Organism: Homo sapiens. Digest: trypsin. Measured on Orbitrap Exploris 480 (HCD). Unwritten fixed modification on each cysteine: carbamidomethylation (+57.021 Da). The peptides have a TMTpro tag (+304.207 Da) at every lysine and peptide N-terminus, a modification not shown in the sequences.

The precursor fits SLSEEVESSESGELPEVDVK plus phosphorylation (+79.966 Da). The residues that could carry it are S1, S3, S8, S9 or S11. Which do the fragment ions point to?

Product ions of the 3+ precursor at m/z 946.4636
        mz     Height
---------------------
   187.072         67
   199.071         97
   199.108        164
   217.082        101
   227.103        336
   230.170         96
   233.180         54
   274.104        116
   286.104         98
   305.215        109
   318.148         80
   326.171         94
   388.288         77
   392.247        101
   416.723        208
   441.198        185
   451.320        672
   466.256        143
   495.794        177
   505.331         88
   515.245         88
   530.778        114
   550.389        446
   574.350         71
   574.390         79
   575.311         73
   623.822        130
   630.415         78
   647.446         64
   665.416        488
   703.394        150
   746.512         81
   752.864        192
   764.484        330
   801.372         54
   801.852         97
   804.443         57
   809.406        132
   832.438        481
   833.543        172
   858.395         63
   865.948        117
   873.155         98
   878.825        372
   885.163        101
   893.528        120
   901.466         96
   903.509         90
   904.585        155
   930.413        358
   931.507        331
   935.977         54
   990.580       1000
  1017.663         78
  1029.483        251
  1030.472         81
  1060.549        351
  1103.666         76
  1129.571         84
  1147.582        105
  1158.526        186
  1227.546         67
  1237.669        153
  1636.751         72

SLS(+79.97)EEVESSESGELPEVDVK, modified at S3. Supporting ion data: b1 at 392.247 and b2 at 505.331. Fit: S3, not S1. Localization to S3 is in line with b4 at 801.372, b5 at 930.413 and b6 at 1029.483; localization to S8 is not. Ion(s) b4 at 801.372, b5 at 930.413 and b6 at 1029.483: match for S3, no match for S9.

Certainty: 99%
Fragment matches: 187.072 GE internal, 199.071 ES-H2O internal, 199.108 PE-CO internal, 217.082 ES internal, 227.103 PE internal, 274.104 ESG internal, 305.215 tag ion, 326.171 PEV internal, 392.247 b1, 441.198 PEVD internal, 451.320 y1, 495.794 y6++, 505.331 b2, 550.389 y2, 574.350 b3-H3PO4, 665.416 y3, 703.394 b4-H3PO4, 764.484 y4, 801.372 b4, 832.438 b5-H3PO4, 893.528 y5, 930.413 b5, 931.507 b6-H3PO4, 990.580 y6, 1029.483 b6, 1060.549 b7-H3PO4, 1103.666 y7, 1147.582 b8-H3PO4, 1158.526 b7, 1227.546 b8-H2O, 1636.751 b13-H3PO4